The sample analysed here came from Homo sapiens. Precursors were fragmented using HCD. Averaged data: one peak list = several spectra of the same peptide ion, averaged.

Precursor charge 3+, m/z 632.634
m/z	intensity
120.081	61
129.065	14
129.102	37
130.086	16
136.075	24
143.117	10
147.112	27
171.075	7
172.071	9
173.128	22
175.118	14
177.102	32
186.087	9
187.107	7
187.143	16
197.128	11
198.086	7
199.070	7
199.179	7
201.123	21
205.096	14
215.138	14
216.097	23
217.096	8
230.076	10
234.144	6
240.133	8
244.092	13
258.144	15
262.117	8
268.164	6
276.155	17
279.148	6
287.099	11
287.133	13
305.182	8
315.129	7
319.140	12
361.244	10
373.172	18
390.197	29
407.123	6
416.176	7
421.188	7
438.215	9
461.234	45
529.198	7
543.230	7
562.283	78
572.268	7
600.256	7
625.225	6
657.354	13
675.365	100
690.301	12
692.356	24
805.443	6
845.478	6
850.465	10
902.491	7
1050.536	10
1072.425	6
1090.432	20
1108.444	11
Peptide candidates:
1. GFGGFGGGAGGGDGGILTANEK: 0.99
PTMs: none; Calculated monoisotopic mass: 1894.8810 Da; Matched intensity: 73%; Backbone bonds with an ion: 12 of 21; Taxon: Homo sapiens; Order not shown by the fragments: G1-F2, F5-D13
Interpreted peaks: 120.08 = F immonium; 129.07 = internal GA; 129.10 = y1-H2O+; 130.09 = y1-NH3+; 147.11 = y1+; 172.07 = internal GGG; 177.10 = a2+; 186.09 = internal AN; 187.14 = internal LT-CO; 197.13 = internal LT-H2O; 205.10 = b2+; 215.14 = internal LT; 216.10 = internal NE-CO; 217.10 = internal NE-CO M+1; 230.08 = internal GGD; 244.09 = internal NE; 258.14 = y2-H2O+; 262.12 = b3+; 276.16 = y2+; 287.10 = internal GGGD; 287.13 = internal TAN; 315.13 = internal ANE; 319.14 = b4+; 373.17 = y3-NH3+; 390.20 = y3+; 416.18 = internal TANE; 461.23 = y4+; 562.28 = y5+; 657.35 = y6-H2O+; 675.37 = y6+; 690.30 = b9-H2O+; 845.48 = y8+; 902.49 = y9+; 1090.43 = b15-H2O+; 1108.44 = b15+